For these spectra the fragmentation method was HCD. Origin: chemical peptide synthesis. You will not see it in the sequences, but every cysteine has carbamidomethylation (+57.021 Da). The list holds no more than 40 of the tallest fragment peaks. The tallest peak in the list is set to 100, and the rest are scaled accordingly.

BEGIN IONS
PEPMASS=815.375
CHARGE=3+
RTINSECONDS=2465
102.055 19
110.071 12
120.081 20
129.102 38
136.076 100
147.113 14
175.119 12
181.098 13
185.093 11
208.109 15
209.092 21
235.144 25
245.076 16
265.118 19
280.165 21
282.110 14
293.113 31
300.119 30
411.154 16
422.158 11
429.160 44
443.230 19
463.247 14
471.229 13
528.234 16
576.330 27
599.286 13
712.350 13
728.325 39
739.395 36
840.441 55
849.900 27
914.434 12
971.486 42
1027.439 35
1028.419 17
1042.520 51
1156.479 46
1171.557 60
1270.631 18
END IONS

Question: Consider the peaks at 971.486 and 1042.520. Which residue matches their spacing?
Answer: The match is alanine (A): gap 71.034, residue mass 71.037.

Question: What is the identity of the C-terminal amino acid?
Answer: That is lysine (K).

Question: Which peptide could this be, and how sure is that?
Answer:
- QPVYEEPSDEVEAMTYLCRK (0.99)

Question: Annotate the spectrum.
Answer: 102.055 -> Imm-E, 129.102 -> y1-H2O+, 136.076 -> Imm-Y, 147.113 -> y1+, 185.093 -> int(PS), 208.109 -> b2-H2O+, 209.092 -> b2-NH3+, 245.076 -> int(DE), 265.118 -> int(TY), 282.110 -> int(PSD-H2O), 293.113 -> int(YE), 300.119 -> int(PSD), 422.158 -> int(YEE), 429.160 -> int(EPSD), 463.247 -> y3+, 471.229 -> b4-NH3+, 528.234 -> int(PSDEV), 576.330 -> y4+, 599.286 -> b5-H2O+, 728.325 -> b6-H2O+, 739.395 -> y5+, 840.441 -> y6+, 849.900 -> y14++, 971.486 -> y7+, 1027.439 -> b9-H2O+, 1028.419 -> b9-NH3+, 1042.520 -> y8+, 1156.479 -> b10-H2O+, 1171.557 -> y9+, 1270.631 -> y10+

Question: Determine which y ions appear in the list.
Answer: y1, y3, y4, y5, y6, y7, y8, y9, y10 and y14.